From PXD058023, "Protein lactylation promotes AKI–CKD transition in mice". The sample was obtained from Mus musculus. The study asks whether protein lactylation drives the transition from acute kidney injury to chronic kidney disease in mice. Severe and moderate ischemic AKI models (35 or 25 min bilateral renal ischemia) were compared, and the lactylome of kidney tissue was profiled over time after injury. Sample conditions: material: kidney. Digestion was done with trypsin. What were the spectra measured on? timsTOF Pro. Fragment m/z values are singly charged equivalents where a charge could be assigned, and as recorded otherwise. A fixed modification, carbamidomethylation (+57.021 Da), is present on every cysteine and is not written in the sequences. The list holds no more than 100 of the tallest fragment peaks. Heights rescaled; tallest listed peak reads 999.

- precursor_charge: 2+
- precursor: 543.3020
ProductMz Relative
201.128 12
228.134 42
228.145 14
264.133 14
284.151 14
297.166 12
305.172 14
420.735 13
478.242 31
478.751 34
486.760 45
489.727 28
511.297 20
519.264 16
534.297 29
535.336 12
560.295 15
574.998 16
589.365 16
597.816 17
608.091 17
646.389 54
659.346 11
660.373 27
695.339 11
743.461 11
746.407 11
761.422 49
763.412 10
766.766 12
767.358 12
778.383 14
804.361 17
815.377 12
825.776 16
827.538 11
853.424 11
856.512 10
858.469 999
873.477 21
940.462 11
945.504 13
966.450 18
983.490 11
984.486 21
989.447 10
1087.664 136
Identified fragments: y4 589.365, y5 646.389, y6 761.422, y7 858.469, y8^2 486.760, b2 228.134, y7-18^2 420.735, y8-17^2 478.242, p-18^2 534.297
Putative peptide: LNPDGK(+86.04)SIR [85%] / anything else [15%]
Chemical formula: C46H80N14O16; Monoisotopic mass: 1084.5877 Da; Mass error: +1.6 ppm; Explained intensity: 65%; Backbone bonds with an ion: 5 of 8; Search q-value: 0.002; Protein: DnaJ homolog subfamily B member 1 (Dnajb1, Q9QYJ3)